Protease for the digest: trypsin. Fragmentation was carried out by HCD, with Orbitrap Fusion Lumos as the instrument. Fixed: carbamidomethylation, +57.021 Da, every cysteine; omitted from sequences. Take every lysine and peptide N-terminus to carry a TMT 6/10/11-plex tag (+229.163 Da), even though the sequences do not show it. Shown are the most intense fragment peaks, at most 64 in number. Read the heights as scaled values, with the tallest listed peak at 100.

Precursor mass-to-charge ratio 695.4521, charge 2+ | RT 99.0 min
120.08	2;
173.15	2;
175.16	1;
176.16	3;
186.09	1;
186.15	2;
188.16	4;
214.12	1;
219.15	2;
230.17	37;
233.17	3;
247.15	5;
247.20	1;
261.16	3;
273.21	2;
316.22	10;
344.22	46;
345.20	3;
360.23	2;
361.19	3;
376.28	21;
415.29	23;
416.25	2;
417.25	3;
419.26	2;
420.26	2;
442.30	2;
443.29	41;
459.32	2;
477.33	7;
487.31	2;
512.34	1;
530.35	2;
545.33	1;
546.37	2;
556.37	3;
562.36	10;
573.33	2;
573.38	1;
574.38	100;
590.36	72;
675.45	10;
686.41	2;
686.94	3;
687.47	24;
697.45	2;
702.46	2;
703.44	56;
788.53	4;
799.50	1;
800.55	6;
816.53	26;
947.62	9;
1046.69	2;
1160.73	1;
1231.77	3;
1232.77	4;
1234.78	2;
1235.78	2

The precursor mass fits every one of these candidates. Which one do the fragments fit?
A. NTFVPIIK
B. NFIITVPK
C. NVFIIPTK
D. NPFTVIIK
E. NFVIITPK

C
b and y ions matched: 3 for A, 3 for B, 12 for C, 3 for D and 9 for E.

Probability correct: 99%
Peaks accounted for:
120.08: imm F
219.15: internal VF-CO
230.17: tag ion
233.17: internal FI-CO
247.15: internal VF
261.16: internal FI
316.22: a1
344.22: b1
360.23: internal VFI
376.28: y1
415.29: a2
443.29: b2
459.32: y2-H2O
477.33: y2
556.37: y3-H2O
562.36: a3
573.33: b3-NH3
574.38: y3
590.36: b3
675.45: a4
686.41: b4-NH3
686.94: prec-NH3++
687.47: y4
703.44: b4
788.53: a5
799.50: b5-NH3
800.55: y5
816.53: b5
947.62: y6
1046.69: y7